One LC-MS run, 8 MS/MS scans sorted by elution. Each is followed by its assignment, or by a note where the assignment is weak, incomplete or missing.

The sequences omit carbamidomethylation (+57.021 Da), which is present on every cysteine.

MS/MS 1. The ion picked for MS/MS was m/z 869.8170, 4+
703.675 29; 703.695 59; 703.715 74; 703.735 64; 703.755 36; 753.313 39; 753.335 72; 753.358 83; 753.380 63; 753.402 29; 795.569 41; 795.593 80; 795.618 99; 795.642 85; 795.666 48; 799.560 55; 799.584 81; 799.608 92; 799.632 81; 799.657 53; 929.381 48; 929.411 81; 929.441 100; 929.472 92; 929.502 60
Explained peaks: no ion series assigned
Possible sequences: no confident match

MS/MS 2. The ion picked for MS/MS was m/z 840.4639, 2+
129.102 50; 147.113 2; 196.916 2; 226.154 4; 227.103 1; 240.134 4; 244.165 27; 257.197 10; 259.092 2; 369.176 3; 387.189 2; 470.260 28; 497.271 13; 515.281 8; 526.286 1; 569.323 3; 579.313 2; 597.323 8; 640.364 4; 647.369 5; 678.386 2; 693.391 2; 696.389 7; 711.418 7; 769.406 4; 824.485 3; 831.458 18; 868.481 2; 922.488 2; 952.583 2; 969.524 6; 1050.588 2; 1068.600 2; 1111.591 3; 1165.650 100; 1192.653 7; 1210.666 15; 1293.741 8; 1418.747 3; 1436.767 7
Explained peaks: no ion series assigned
Possible sequences: none found

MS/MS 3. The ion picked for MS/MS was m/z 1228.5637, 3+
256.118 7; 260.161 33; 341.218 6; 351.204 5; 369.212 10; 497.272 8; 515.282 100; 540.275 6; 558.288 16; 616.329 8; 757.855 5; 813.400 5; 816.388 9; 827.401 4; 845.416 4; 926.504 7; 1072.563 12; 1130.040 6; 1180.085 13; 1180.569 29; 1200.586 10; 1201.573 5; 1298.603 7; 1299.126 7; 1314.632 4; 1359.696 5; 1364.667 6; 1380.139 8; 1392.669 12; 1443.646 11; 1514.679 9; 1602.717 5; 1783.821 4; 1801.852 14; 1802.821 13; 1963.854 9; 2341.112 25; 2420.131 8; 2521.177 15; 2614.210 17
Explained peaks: no ion series assigned
Possible sequences: no confident match

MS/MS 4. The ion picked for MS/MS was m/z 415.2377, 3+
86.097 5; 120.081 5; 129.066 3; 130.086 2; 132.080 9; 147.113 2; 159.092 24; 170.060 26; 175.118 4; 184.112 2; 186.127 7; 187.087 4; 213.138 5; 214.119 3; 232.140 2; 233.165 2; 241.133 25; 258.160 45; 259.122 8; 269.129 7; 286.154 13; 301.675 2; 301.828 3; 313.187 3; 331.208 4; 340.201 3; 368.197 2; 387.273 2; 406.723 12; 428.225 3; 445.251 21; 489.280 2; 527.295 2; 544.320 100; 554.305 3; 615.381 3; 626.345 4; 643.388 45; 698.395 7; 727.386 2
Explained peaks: no ion series assigned
Possible sequences: no peptide assigned

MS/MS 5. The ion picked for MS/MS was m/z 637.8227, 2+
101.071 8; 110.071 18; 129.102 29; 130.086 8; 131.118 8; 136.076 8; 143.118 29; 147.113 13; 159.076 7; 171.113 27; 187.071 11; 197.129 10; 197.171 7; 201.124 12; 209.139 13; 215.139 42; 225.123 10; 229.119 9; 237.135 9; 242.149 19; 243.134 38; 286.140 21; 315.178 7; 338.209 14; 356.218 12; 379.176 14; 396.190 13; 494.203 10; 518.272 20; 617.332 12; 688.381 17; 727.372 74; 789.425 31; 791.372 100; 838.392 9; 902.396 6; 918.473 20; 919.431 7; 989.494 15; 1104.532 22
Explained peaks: no ion series assigned
Possible sequences: none found

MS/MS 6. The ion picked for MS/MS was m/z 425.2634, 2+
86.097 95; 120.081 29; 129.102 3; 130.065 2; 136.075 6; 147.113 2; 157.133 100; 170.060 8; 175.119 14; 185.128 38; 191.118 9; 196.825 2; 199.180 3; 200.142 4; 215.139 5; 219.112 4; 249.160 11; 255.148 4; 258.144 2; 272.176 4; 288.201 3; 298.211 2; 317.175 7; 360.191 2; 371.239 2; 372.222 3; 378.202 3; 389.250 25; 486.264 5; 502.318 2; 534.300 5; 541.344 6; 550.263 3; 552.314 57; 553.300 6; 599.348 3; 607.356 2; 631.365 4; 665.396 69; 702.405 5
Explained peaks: no ion series assigned
Possible sequences: not identified

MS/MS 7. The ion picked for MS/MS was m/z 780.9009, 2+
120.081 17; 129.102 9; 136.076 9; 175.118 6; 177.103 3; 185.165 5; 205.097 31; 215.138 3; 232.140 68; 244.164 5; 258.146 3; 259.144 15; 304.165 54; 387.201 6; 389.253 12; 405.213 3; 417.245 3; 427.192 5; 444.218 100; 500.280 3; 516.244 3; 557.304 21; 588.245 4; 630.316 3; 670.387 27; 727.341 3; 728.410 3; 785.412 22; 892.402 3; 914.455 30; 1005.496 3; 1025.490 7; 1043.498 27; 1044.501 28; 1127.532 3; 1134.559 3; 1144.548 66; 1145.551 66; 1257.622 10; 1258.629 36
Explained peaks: no ion series assigned
Possible sequences: no peptide assigned

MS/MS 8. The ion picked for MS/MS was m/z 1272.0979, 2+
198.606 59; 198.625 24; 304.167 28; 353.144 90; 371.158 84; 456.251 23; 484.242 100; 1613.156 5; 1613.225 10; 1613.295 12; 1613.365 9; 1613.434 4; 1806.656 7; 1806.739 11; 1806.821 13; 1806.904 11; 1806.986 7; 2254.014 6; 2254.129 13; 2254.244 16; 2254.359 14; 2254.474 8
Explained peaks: no ion series assigned
Possible sequences: no confident match

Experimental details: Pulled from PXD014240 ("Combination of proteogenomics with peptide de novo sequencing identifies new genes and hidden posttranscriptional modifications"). The sample comes from Sordaria macrospora. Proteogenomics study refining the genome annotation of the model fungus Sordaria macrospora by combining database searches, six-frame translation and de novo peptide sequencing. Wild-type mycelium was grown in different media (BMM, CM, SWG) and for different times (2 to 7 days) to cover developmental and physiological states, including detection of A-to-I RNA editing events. Proteins were proteolysed with trypsin.